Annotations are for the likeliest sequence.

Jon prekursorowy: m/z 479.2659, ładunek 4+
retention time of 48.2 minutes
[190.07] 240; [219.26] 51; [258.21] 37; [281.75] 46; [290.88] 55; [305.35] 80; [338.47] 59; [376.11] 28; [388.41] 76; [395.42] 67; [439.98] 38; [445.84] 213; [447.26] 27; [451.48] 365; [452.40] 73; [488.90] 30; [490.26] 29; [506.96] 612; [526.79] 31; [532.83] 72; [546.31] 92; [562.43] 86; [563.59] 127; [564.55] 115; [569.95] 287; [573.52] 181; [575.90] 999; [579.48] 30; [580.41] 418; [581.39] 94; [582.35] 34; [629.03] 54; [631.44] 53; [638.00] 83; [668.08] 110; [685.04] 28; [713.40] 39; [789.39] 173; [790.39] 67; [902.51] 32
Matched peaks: y1 = 451.48 | y2 = 580.41 | y2++ = 290.88 | y3++ = 506.96 | y4++ = 563.59 | y6++ = 685.04 | y9+++ = 575.90 | b1 = 190.07 | b3 = 447.26 | b4 = 546.31 | b6 = 789.39 | b6++ = 395.42 | b7 = 902.51 | b8++ = 668.08 | y2-H2O = 562.43 | y1 M+1 = 452.40 | y2 M+1 = 581.39 | b6 M+1 = 790.39
Assignment: (ac)-M(ox)EQVNELK(itraq8)EK(itraq8) [0.99]
Monoisotopic mass: 1913.0389 Da; Precursor error: -2.3 ppm; Bonds covered: 7 of 9; Protein match: Stress-induced-phosphoprotein 1 (Stip1, O35814); Residues whose order the peaks leave open: E2-Q3, N5-E6

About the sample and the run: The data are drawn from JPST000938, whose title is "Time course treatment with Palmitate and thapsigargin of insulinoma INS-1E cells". The specimen is from Rattus rattus. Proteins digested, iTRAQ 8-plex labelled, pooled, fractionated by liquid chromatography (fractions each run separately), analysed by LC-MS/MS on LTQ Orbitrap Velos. Experimental condition: material: INS-1E insulinoma cells; strain: INS-1E. Enzyme: trypsin. Fragmentation by CID; spectra measured on LTQ Orbitrap Velos. Fragment masses are of low resolution, good to about 0.5 m/z.